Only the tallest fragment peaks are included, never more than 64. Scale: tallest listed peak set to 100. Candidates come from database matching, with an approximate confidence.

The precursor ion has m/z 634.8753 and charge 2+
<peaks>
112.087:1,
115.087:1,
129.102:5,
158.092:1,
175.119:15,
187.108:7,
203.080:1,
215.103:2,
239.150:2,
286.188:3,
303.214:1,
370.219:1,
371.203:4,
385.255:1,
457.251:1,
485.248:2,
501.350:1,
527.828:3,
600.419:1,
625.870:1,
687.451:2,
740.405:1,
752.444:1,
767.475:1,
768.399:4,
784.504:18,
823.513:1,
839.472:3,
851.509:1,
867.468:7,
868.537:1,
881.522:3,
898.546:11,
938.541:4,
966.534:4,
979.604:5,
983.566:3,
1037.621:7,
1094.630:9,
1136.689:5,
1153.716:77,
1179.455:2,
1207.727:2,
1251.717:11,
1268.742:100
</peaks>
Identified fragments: 112.087 imm R-NH3 | 158.092 y1-NH3 | 175.119 y1 | 187.108 a2 | 215.103 b2 | 286.188 y2-NH3 | 303.214 y2 | 370.219 int(VRN) | 371.203 b3 | 385.255 y3-NH3 | 457.251 a4 | 485.248 b4 | 501.350 y4 | 527.828 y9^2+ | 600.419 y5 | 625.870 precursor-H2O^2+ | 687.451 y6 | 740.405 a7 | 767.475 y7-NH3 | 768.399 b7 | 784.504 y7 | 839.472 a8 | 867.468 b8 | 881.522 y8-NH3 | 898.546 y8 | 938.541 a9 | 966.534 b9 | 1037.621 y9-NH3 | 1094.630 b10 | 1136.689 y10-NH3 | 1153.716 y10 | 1268.742 precursor
Potential peptides:
  DVRNPSVVVKR (99%)
Modified residues: none; Theoretical neutral mass: 1267.7361 Da; Precursor mass error: -0.0 ppm; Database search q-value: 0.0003; Protein match: Collagen alpha-3(VI) chain (COL6A3, P12111); Residues: 1147-1157; Protein's organism: Homo sapiens; Precursor neutral mass: 1267.736 Da

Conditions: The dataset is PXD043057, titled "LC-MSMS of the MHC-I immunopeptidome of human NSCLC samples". Species sampled: Homo sapiens. Sample conditions: material: lung tumor tissue; clinical group: non-small cell lung carcinoma; extract: MHC class I immunoprecipitation (W6/32), eluted peptides. Peptides analyzed as is, no protease digest. Instrument for these spectra: orbitrap.